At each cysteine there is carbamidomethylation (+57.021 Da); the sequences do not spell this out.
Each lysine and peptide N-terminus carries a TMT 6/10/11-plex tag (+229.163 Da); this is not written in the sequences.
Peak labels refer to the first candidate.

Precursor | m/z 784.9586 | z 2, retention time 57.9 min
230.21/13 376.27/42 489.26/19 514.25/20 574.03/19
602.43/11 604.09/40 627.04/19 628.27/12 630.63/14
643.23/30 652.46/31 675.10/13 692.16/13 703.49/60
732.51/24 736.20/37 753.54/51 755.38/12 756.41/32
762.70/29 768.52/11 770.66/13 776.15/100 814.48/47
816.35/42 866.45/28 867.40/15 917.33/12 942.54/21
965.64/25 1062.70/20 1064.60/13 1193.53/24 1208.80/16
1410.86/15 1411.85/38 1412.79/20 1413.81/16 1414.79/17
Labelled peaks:
* 376.27 = y1+
* 489.26 = y2+
* 652.46 = y3+
* 753.54 = y4+
* 866.45 = y5+
* 965.64 = y6+
* 1208.80 = y8+
* 604.09 = b3+
* 703.49 = b4+
* 816.35 = b5+
* 917.33 = b6+
* 1193.53 = b8+
* 776.15 = precursor-H2O++
* 867.40 = y5+ M+1
Peptide: MNEVLTYIK [near certain, 99%]
Mods: only the fixed ones | Monoisotopic mass: 1567.9049 Da | Precursor error: -1.5 ppm | Bonds covered: 7 of 8 | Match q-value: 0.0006 | Precursor neutral mass: 1567.903 Da | Order not shown by the fragments: N2-E3

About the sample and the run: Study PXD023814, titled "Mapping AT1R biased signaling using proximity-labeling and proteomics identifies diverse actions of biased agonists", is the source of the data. Sample from Homo sapiens. Doxycycline-induced AT1R-APEX cells, biotin-phenol/H2O2 labeling, TCA precipitation, streptavidin enrichment, LysC/trypsin on-bead digestion, SL-TMT labeling and pooling, Sep-Pak C18; Orbitrap Fusion / Fusion Lumos LC-MS/MS. Conditions of this sample: material: cells (streptavidin-enriched proximity-labeled proteins); genotype: doxycycline-inducible AT1R-APEX overexpression; extract: biotin-streptavidin enrichment; method: TMT multiplexed labeling, Orbitrap. Enzyme used for proteolysis: trypsin. Precursor fragmentation: CID. MS2 resolution: low (0.5 m/z tolerance).